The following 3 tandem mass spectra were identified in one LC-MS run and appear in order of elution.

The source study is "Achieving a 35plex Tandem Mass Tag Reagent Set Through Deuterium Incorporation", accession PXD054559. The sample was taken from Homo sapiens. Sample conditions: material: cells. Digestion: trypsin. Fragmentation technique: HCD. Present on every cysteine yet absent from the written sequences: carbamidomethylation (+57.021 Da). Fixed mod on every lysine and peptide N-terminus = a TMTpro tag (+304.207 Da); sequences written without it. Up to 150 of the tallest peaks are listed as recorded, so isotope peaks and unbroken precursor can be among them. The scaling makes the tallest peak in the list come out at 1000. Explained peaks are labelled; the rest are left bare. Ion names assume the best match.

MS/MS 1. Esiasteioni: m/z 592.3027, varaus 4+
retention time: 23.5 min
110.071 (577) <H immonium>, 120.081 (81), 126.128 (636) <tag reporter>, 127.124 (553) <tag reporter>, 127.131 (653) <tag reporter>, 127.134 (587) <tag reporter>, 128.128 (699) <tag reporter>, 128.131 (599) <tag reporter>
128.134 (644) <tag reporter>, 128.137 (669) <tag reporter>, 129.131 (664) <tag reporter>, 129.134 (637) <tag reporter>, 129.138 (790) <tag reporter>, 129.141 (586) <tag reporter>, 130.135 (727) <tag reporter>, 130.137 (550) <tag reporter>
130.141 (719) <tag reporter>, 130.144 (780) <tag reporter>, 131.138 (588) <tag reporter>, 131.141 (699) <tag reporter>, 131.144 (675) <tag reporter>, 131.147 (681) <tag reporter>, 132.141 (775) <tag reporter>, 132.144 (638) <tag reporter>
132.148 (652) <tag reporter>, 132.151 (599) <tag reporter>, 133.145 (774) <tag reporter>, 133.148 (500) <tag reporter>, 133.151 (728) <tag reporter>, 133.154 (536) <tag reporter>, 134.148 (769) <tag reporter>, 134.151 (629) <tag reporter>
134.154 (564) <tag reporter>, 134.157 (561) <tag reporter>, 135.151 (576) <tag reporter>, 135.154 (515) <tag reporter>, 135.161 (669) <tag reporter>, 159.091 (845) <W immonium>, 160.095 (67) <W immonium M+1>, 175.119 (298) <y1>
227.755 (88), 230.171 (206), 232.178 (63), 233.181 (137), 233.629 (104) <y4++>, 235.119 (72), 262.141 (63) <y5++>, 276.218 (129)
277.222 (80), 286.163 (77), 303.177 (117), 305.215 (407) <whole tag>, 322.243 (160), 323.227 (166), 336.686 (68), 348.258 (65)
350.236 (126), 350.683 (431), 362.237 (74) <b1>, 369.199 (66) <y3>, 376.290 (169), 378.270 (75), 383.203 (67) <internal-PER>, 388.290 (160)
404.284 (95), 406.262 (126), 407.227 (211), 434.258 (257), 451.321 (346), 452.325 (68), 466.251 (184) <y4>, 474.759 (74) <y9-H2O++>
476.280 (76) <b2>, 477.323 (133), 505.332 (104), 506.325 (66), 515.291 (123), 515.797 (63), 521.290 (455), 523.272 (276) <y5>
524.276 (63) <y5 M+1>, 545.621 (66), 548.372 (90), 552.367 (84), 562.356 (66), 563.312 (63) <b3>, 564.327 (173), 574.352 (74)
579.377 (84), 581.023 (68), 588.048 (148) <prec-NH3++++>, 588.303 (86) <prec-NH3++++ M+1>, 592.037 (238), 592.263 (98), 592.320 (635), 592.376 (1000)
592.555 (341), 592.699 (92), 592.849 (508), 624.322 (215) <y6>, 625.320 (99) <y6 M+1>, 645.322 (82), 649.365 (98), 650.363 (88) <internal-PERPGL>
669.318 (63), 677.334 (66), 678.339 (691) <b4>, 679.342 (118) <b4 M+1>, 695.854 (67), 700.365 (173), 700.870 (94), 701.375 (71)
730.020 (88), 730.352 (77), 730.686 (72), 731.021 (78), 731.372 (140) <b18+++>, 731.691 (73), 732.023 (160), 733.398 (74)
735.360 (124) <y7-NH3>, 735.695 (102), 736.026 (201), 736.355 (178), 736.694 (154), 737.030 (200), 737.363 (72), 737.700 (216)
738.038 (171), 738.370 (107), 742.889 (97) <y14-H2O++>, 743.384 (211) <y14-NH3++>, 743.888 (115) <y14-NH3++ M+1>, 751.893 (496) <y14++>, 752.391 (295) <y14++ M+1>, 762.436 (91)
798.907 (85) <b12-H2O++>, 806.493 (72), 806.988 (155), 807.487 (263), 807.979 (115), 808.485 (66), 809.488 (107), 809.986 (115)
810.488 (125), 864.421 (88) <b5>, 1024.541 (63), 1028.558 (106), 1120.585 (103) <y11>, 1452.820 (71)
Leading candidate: GNSDWPERPGLTQTGPGHR
Match confidence: 99%
PTMs: only the fixed ones; Formula: C95[13C]7H157N31[15N]2O32; Protein's organism: Homo sapiens; Stretches of unproven order: P6-R8, P9-Q13, G17-H18

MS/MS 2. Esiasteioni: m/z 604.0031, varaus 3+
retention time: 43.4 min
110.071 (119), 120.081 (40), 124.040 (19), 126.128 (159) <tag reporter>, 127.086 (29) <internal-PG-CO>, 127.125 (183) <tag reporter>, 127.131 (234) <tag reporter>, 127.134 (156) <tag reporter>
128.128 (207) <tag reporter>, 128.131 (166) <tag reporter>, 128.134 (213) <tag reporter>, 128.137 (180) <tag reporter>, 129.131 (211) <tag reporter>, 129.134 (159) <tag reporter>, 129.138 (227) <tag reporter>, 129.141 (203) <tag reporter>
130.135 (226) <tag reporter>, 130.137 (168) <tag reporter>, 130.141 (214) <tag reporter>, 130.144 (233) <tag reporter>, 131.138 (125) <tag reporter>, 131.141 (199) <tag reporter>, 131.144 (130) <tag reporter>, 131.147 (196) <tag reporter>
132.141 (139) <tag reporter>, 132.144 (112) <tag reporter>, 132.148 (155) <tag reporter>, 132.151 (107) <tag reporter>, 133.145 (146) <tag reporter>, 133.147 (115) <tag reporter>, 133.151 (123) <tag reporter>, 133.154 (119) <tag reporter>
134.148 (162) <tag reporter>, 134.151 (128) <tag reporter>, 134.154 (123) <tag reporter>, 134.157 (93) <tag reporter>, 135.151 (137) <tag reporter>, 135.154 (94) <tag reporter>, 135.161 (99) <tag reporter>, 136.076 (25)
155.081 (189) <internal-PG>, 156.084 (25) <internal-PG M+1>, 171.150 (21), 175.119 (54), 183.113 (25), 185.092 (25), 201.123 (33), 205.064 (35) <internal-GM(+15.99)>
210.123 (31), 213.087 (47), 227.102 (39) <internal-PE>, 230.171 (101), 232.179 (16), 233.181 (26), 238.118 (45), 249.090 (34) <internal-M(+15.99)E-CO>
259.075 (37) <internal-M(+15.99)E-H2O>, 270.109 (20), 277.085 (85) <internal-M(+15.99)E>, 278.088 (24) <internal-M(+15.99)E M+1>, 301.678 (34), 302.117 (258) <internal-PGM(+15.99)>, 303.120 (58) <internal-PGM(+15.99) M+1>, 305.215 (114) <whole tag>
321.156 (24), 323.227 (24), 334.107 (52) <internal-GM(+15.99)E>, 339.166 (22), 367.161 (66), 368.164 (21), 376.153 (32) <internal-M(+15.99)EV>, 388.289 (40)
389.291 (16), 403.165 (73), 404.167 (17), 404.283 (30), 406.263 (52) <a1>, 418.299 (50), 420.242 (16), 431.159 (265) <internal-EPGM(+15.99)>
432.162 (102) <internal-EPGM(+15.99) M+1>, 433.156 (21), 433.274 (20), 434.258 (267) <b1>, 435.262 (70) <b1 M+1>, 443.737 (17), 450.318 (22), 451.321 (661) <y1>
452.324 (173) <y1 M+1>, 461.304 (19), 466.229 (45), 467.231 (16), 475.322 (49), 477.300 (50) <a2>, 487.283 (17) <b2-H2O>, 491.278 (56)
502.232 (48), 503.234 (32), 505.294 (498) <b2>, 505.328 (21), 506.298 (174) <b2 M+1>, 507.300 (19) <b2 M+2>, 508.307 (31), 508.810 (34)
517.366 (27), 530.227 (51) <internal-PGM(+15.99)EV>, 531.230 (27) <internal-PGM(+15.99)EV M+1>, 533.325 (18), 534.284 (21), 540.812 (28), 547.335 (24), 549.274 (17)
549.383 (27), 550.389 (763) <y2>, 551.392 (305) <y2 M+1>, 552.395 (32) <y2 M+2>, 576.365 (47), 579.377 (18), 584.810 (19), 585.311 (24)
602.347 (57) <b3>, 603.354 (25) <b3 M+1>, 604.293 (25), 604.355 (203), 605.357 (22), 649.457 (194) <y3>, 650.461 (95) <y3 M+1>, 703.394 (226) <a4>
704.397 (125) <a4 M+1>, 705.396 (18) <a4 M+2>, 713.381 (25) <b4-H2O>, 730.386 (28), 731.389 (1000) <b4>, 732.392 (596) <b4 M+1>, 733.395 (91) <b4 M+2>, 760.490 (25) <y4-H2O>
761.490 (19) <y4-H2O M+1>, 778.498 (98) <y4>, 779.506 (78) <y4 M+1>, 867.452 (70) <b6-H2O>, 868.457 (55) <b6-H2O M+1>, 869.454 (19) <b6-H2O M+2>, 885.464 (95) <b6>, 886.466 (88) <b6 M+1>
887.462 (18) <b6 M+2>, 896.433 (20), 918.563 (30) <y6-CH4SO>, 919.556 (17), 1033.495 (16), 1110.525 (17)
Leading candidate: EAPEPGM(+15.99)EVVK
Match confidence: 99%
PTMs: oxidation on M7; Formula: C67[13C]14H134N14[15N]4O25S; Protein's organism: Homo sapiens; Stretches of unproven order: P5-G6

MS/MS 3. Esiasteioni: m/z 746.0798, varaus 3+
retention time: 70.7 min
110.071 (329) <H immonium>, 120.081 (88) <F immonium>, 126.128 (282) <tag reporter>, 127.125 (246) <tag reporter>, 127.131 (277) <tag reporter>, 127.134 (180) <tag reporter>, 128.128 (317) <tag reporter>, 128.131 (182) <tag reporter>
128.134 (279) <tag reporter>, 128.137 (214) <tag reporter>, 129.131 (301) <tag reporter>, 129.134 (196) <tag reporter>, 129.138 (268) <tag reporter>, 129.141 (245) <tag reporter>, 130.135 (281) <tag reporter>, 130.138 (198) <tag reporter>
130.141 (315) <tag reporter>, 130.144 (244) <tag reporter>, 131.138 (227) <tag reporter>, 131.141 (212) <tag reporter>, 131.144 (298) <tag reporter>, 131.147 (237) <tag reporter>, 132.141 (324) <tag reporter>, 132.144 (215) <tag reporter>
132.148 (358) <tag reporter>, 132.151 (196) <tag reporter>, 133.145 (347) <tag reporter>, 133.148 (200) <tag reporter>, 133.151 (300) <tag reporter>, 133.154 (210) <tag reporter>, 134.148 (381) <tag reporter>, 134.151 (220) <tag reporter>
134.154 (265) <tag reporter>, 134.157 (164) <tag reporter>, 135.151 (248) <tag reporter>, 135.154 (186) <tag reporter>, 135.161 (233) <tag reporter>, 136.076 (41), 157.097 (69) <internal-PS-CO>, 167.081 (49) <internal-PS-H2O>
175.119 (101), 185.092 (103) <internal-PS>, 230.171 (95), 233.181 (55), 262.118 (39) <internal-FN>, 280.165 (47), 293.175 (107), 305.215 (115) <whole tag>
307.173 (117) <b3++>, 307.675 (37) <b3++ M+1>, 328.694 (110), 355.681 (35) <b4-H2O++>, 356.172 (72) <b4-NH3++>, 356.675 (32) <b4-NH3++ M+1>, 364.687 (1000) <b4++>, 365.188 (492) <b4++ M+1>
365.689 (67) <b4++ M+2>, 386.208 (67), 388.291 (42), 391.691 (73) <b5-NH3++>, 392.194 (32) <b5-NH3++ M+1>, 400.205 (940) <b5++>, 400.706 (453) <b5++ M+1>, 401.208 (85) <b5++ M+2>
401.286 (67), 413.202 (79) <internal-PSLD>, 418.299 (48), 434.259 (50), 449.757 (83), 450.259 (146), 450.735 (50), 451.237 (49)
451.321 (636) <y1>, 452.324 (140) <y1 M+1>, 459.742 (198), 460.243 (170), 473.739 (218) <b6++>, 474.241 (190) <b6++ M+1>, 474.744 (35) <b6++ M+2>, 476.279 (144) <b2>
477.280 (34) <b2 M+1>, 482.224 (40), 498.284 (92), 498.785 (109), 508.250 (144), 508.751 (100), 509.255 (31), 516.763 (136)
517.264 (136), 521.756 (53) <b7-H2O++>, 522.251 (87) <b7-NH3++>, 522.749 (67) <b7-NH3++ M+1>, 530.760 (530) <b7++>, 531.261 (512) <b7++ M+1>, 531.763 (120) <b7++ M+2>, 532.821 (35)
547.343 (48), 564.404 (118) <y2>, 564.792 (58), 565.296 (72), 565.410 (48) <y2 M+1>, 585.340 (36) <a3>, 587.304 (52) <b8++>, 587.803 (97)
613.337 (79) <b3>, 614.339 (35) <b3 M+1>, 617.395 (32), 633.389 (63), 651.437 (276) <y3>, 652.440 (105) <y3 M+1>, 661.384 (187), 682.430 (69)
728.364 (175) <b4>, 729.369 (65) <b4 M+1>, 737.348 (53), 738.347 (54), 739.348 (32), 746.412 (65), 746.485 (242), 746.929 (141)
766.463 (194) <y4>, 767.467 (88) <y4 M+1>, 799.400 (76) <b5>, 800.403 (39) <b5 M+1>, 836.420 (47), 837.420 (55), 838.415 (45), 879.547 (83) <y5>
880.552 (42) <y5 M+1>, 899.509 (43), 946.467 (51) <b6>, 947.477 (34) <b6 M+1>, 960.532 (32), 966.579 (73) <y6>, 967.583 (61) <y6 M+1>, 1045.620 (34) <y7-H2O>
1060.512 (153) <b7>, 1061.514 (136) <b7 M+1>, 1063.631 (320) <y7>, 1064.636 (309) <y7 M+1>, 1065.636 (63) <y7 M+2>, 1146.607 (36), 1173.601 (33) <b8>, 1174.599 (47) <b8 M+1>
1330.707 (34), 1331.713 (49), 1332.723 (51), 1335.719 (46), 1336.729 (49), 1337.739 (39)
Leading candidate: GNHDAFNIPSLDSIK
Match confidence: 99%
PTMs: only the fixed ones; Formula: C87[13C]14H160N22[15N]4O30; Protein's organism: Homo sapiens; Stretches of unproven order: G1-N2